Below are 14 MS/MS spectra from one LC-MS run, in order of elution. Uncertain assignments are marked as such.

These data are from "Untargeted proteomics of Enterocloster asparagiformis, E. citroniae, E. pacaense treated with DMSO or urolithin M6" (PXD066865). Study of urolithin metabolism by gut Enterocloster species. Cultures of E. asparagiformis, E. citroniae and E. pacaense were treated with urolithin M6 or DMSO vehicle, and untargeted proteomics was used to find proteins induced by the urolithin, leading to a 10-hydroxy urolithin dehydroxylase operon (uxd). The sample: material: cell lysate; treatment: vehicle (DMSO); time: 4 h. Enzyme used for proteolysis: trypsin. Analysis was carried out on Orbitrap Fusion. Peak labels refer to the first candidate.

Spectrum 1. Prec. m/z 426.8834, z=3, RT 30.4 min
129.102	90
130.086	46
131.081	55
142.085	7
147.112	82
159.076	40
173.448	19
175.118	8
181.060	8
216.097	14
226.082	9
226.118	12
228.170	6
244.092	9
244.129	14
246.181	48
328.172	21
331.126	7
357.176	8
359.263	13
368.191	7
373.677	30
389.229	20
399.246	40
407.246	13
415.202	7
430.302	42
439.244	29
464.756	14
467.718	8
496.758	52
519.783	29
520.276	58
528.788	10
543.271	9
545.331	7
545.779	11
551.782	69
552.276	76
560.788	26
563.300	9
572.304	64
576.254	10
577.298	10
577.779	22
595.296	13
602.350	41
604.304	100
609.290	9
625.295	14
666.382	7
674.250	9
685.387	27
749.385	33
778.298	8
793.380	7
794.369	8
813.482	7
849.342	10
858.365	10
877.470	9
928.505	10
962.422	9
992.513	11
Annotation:
129.102: y1-H2O
130.086: y1-NH3
131.081: a2
147.112: y1
159.076: b2
216.097: internal SQ
228.170: y2-H2O
244.092: internal QD
244.129: internal DK
246.181: y2
331.126: internal SQD
357.176: internal GDAL
359.263: y3
407.246: y8-CH4SO++
430.302: y4
439.244: y8++
464.756: y9-CH4SO++
496.758: y9++
528.788: y10-CH4SO++
545.331: y5
551.782: y10-H2O++
552.276: y10-NH3++
560.788: y10++
572.304: y11-CH4SO++
595.296: y11-H2O++
602.350: y6
604.304: y11++
685.387: y7-CH4SO
749.385: y7
813.482: y8-CH4SO
849.342: b8
877.470: y8
928.505: y9-CH4SO
992.513: y9
Peptide matches:
1. ASQDKM(ox)GDALVK (0.99)
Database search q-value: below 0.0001

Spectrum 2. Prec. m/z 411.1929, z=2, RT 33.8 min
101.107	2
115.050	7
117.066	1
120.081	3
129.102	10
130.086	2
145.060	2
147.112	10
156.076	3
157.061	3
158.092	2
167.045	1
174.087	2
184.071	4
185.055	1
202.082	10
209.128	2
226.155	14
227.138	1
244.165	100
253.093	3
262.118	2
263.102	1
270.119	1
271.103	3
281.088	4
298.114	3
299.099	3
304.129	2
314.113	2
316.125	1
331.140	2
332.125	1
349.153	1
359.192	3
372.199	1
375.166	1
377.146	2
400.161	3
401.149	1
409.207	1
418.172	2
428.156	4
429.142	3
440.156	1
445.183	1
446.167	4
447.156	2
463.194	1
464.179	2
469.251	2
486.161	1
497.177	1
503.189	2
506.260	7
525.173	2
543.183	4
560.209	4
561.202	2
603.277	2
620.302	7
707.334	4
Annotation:
101.107: Imm-K
115.050: b2
117.066: internal GS-CO
120.081: Imm-F
129.102: y1-H2O
130.086: y1-NH3
145.060: internal GS
147.112: y1
174.087: a3
184.071: b3-H2O
202.082: b3
226.155: y2-H2O
227.138: y2-NH3
244.165: y2
262.118: internal NF
263.102: internal FD
298.114: b4-H2O
299.099: b4-NH3
316.125: b4
331.140: internal SNF-H2O
349.153: internal SNF
359.192: y3
377.146: internal NFD
445.183: b5-H2O
446.167: b5-NH3
463.194: b5
464.179: internal SNFD
506.260: y4
560.209: b6-H2O
603.277: y5-NH3
620.302: y5
707.334: y6
Peptide matches:
1. GGSNFDPK (0.99)
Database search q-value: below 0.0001

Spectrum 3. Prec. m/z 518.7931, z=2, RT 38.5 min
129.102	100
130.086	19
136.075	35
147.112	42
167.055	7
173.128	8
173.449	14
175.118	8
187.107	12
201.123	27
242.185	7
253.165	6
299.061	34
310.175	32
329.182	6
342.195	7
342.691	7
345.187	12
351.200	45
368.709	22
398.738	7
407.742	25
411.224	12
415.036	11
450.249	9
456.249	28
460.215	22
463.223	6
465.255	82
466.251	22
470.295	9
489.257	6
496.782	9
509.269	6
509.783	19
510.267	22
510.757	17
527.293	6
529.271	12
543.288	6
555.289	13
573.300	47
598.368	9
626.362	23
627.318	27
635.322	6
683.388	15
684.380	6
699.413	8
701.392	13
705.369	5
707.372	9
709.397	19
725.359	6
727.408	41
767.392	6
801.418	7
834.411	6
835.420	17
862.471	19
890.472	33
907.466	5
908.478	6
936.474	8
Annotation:
129.102: y1-H2O
130.086: y1-NH3
136.075: Imm-Y
147.112: y1
253.165: b2-NH3
310.175: y2
329.182: internal AGVT
411.224: y3
509.783: precursor-H2O++
510.267: b5-NH3
527.293: b5
598.368: a6
626.362: b6
699.413: a7
709.397: b7-H2O
727.408: b7
767.392: y7
862.471: a8
890.472: b8
Peptide matches:
1. LREAGVTYK (0.99)
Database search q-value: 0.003

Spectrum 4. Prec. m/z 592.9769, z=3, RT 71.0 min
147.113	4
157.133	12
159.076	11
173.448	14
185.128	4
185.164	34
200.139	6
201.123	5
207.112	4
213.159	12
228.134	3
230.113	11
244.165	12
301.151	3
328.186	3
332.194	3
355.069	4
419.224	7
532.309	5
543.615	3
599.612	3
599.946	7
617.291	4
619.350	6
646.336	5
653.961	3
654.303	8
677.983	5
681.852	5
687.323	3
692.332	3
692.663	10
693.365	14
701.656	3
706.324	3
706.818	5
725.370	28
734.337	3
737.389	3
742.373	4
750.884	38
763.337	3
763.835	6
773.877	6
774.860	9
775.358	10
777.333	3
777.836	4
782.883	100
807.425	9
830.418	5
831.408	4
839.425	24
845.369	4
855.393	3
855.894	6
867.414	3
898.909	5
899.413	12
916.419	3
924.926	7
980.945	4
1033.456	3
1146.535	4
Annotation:
147.113: y1
159.076: internal SA
185.164: a2
201.123: internal IS
213.159: b2
328.186: b3
332.194: y3
419.224: y4
532.309: y5
646.336: y11++
681.852: y12++
725.370: y13++
750.884: y14-CH4SO++
773.877: y14-H2O++
782.883: y14++
807.425: y15-CH4SO++
830.418: y15-H2O++
839.425: y15++
Peptide matches:
1. VLDSAVRDM(ox)EIISGQK (0.99)
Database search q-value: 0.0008
Organism: [Clostridium] asparagiforme

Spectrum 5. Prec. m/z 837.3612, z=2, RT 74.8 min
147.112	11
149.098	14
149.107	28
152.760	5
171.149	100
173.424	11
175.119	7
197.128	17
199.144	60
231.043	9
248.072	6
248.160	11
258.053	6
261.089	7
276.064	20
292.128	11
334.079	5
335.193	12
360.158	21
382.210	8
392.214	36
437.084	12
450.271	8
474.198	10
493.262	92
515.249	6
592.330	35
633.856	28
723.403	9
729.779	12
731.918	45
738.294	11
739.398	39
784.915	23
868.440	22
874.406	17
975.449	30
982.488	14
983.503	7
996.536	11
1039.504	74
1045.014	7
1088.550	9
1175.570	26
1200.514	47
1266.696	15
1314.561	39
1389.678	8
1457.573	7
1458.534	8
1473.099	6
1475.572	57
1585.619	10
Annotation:
147.112: y1
171.149: a2
199.144: b2
248.072: internal C[+58.0055]N-CO
248.160: y2
261.089: internal VC[+58.0055]
276.064: internal C[+58.0055]N
335.193: y3
360.158: b3
392.214: y4
474.198: b4
493.262: y5
592.330: y6
729.779: y13-NH3++
738.294: y13++
739.398: y7
868.440: y8
982.488: y9
1039.504: y10
1200.514: y11
1314.561: y12
1457.573: y13-H2O
1458.534: y13-NH3
1475.572: y13
Peptide matches:
1. VVC[+58.0055]NC[+58.0055]GNEFVTGSTK (0.90)

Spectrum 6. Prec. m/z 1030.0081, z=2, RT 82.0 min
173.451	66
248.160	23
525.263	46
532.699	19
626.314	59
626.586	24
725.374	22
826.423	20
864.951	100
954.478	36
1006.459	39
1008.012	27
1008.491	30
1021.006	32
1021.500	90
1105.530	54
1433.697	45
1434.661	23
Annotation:
248.160: y2
525.263: y5
626.314: y6
725.374: y7
826.423: y8
864.951: y15++
954.478: y9
1006.459: b9
1021.006: precursor-H2O++
1021.500: precursor-NH3++
1105.530: b10
1433.697: b13
Peptide matches:
1. AGSDERYQVVQTVTGGYTK (0.90)
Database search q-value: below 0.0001
Organism: Enterocloster citroniae

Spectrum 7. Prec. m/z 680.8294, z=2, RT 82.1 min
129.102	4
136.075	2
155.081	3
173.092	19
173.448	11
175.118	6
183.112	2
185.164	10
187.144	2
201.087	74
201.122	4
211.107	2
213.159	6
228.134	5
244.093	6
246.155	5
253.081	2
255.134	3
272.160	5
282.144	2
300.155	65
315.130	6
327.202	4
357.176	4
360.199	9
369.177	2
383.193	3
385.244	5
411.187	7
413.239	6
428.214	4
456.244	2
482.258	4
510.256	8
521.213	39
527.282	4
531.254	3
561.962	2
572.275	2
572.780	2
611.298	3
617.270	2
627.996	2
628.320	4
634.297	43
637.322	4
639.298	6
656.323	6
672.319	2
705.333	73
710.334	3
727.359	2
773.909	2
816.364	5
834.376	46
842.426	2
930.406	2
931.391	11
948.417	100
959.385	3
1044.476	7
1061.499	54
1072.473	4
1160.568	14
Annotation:
173.092: a2
175.118: y1
185.164: internal VL-CO
201.087: b2
213.159: internal VL
228.134: internal LN
244.093: internal NE
246.155: y2
272.160: a3
282.144: b3-H2O
300.155: b3
315.130: internal NEA
327.202: internal VLN
357.176: internal LNE
360.199: y3
385.244: a4
413.239: b4
428.214: internal LNEA
456.244: internal EVLN
510.256: b5-NH3
521.213: y4
527.282: b5
531.254: y9++
572.275: y10-NH3++
572.780: y10-NH3++ iso1
617.270: y5-NH3
634.297: y5
639.298: b6-NH3
656.323: b6
672.319: precursor-NH3++
705.333: y6
710.334: b7-NH3
727.359: b7
816.364: y7-H2O
834.376: y7
930.406: y8-H2O
931.391: y8-NH3
948.417: y8
1044.476: y9-NH3
1061.499: y9
1160.568: y10
Peptide matches:
1. AEVLNEALC[+58.0055]NAR (0.90)

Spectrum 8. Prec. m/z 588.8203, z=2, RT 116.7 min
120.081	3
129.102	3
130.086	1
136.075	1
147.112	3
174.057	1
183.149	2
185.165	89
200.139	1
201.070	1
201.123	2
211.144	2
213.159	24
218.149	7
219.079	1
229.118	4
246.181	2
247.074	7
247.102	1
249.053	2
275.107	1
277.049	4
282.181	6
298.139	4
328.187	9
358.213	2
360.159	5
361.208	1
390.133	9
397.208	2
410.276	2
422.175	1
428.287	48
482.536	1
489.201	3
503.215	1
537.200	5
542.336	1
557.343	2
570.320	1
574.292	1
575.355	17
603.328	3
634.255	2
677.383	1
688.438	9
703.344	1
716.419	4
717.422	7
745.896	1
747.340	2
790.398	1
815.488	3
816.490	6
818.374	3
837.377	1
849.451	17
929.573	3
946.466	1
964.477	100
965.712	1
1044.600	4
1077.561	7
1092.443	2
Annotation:
120.081: Imm-F
129.102: y1-H2O
130.086: y1-NH3
147.112: y1
183.149: internal PI-CO
185.165: a2
200.139: y2-H2O
201.123: y2-NH3
211.144: internal PI
213.159: b2
218.149: y2
229.118: internal ID
249.053: internal DC[+58.0055]-CO
275.107: internal C[+58.0055]L
277.049: internal DC[+58.0055]
282.181: internal PIA
328.187: b3
358.213: internal LFP
390.133: internal IDC[+58.0055]
410.276: y4-H2O
422.175: internal C[+58.0055]LF
428.287: y4
489.201: b4
503.215: internal IDC[+58.0055]L
537.200: internal DC[+58.0055]LF
575.355: y5
688.438: y6
849.451: y7
946.466: y8-H2O
964.477: y8
1077.561: y9
Peptide matches:
1. VIDC[+58.0055]LFPIAK (0.90)

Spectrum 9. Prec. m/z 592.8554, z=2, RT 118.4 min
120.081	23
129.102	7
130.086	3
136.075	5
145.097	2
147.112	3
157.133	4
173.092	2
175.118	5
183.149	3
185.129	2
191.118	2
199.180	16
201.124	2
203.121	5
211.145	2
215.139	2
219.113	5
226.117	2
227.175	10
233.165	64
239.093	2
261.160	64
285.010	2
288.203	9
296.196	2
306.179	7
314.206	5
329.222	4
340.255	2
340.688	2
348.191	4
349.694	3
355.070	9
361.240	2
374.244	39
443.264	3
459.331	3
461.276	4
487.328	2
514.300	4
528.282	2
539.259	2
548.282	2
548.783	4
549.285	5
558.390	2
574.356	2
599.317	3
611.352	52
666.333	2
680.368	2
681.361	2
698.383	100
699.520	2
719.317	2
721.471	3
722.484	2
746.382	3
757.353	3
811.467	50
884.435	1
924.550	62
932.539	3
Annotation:
120.081: Imm-F
175.118: y1
199.180: internal IL-CO
201.124: internal IS
227.175: internal IL
233.165: a2
261.160: b2
288.203: y2
296.196: internal LIS-H2O
306.179: y5++
314.206: internal LIS
340.688: y6-H2O++
349.694: y6++
374.244: b3
459.331: a4
487.328: b4
514.300: y4
574.356: b5
611.352: y5
680.368: y6-H2O
681.361: y6-NH3
698.383: y6
811.467: y7
924.550: y8
Peptide matches:
1. FILISPPELR (0.99)
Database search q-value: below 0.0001

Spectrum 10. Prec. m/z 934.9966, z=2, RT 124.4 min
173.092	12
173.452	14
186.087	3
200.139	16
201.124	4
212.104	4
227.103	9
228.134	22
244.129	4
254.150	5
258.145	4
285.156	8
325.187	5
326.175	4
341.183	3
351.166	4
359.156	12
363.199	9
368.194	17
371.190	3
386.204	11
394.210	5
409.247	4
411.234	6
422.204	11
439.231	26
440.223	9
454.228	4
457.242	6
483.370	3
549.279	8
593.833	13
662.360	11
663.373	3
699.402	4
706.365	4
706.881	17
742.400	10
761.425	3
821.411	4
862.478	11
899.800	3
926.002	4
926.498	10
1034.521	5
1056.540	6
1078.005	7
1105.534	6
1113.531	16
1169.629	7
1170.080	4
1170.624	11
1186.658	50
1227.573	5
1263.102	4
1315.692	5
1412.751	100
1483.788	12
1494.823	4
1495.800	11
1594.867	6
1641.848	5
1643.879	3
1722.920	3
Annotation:
173.092: internal TA
200.139: a2
201.124: internal TV
212.104: internal PN
227.103: internal PE
228.134: b2
285.156: b3
325.187: internal PNL
363.199: y3
368.194: b4-H2O
386.204: b4
439.231: b5-H2O
454.228: internal EPNL
457.242: b5
549.279: y4
593.833: y10++
662.360: y5
706.881: y12++
742.400: y13++
761.425: y6
862.478: y7
1169.629: y10-NH3
1186.658: y10
1315.692: y11
1412.751: y12
1483.788: y13
1641.848: y15
Peptide matches:
1. NLGTAPEPNLTVLWSTR (0.99)
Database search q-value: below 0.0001

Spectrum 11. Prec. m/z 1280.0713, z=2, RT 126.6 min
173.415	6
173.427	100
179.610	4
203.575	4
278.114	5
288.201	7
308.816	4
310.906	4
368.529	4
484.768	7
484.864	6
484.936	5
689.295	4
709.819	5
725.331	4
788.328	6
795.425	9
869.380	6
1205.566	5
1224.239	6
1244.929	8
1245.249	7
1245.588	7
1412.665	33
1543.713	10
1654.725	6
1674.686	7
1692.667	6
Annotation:
278.114: b3
788.328: b7
795.425: y7
869.380: b8-H2O
1412.665: y12
1543.713: y13
1654.725: y14-H2O
Peptide matches:
1. GYGFEYAVEMPYNQDGTIDYVK (0.60)
2. another sequence or form (0.40)

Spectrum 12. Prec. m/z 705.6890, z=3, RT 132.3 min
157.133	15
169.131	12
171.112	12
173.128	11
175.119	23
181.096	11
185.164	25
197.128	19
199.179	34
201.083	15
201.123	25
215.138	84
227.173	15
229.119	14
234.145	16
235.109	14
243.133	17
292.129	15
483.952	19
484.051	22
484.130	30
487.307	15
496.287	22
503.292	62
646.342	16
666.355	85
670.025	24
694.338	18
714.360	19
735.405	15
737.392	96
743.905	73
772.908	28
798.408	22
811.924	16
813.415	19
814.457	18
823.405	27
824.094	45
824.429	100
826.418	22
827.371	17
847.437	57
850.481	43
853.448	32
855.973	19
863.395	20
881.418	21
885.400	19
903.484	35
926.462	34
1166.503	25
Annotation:
175.119: y1
235.109: b2
292.129: internal AYG
503.292: y5
666.355: y6
737.392: y7
850.481: y8
1166.503: b12
Peptide matches:
1. YASSAVMQGAAEVIAYGTAVR (0.90)
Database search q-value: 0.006
Organism: Enterocloster hominis

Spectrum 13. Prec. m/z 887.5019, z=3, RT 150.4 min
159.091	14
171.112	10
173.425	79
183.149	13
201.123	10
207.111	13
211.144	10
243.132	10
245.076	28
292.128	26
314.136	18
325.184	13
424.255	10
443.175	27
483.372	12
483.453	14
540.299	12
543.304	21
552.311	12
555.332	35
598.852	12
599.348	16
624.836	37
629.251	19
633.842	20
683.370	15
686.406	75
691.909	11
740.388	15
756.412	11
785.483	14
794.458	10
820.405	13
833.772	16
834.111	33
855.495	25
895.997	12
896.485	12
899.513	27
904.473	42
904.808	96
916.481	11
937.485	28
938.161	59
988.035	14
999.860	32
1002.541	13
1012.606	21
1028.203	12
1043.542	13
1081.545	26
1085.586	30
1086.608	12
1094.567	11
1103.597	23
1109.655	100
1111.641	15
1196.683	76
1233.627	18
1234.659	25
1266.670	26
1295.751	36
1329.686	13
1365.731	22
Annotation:
171.112: internal GI
183.149: internal PL-CO
201.123: internal SI
211.144: internal PL
243.132: internal IE
325.184: internal PLN
424.255: internal PLNV
540.299: internal PSIIE
543.304: b11-H2O++
552.311: b11++
555.332: y10++
598.852: y11++
624.836: b12-H2O++
633.842: b12++
683.370: b13++
686.406: y6
756.412: b8
785.483: y7
855.495: b9
899.513: y8
988.035: b19++
1012.606: y9
1085.586: b11-H2O
1103.597: b11
1109.655: y10
1196.683: y11
1266.670: b12
1295.751: y12
1365.731: b13
Peptide matches:
1. AASGIDKLVFTYVVSPLNVPSIIEK (0.90)
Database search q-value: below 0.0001
Organism: Enterocloster citroniae

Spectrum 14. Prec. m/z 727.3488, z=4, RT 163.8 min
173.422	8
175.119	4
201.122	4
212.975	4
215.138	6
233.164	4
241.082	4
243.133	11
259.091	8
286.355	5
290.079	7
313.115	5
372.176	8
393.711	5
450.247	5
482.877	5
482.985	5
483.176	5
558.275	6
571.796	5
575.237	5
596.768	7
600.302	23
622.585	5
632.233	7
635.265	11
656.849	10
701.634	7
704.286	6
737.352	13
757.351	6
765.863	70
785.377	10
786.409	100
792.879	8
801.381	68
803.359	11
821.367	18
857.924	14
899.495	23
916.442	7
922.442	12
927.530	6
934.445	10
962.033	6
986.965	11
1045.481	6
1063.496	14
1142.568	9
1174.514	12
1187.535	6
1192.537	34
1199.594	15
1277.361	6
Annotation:
175.119: y1
215.138: internal LE-CO
241.082: internal EE-H2O
243.133: internal LE
259.091: internal EE
290.079: internal AGC[+58.0055]
372.176: internal LEE
393.711: y6++
450.247: y7++
571.796: y9++
600.302: y10++
635.265: b6
656.849: y11++
704.286: b7-H2O
737.352: y12++
757.351: y13-NH3++
765.863: y13++
786.409: y6
792.879: y14-NH3++
801.381: y14++
803.359: b8-H2O
821.367: b8
857.924: y15++
899.495: y7
916.442: b9-H2O
922.442: y16++
934.445: b9
986.965: y17++
1045.481: b10-H2O
1063.496: b10
1142.568: y9
1174.514: b11-H2O
1192.537: b11
1199.594: y10
Peptide matches:
1. FGSDVESVLEEIAGC[+58.0055]LGNEIPEEQKR (0.90)
Organism: Enterocloster citroniae